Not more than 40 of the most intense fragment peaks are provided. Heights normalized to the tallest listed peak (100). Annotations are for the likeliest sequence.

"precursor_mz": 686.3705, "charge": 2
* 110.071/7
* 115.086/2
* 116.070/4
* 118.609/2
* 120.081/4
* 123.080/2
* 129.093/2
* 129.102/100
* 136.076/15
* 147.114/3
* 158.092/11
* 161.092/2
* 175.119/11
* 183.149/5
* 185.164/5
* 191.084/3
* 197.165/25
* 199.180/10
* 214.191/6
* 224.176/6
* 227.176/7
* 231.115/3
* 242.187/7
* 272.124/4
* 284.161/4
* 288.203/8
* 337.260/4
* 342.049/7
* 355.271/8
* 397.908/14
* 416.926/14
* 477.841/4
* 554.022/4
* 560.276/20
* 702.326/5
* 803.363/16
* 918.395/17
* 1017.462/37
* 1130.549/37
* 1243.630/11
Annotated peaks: 175.12 y1 +R, 702.33 y6, 803.36 y7 +T, 918.40 y8 +D, 1017.46 y9 +V, 1130.55 y10 +I, 1243.63 y11 +I, 242.19 b2 +KI, 355.27 b3 +I, 158.09 y1-NH3, 224.18 b2-H2O, 337.26 b3-H2O, 214.19 a2, 199.18 int. II-CO, 227.18 int. II, 136.08 imm Y
Candidate peptides:
1. KIIVDTYGGYSR, probability 90%
PTMs: none; Molecular formula: C62H98N16O19; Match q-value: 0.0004

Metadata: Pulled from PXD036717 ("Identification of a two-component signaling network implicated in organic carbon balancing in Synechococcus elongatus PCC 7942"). Derived from Synechococcus elongatus PCC 7942 = FACHB-805. Sample details: strain: PCC 7942; material: cells; genotype: sucrose export strain (CscB-SPS); extract: streptavidin-enriched biotinylated proteins; comparison: ManS-APEX2 bait versus parent strain without fusion. The peptides result from digestion with trypsin. Run on Q Exactive. The peak lists were processed by MaxQuant, which moves fragments of known charge to their 1+ m/z.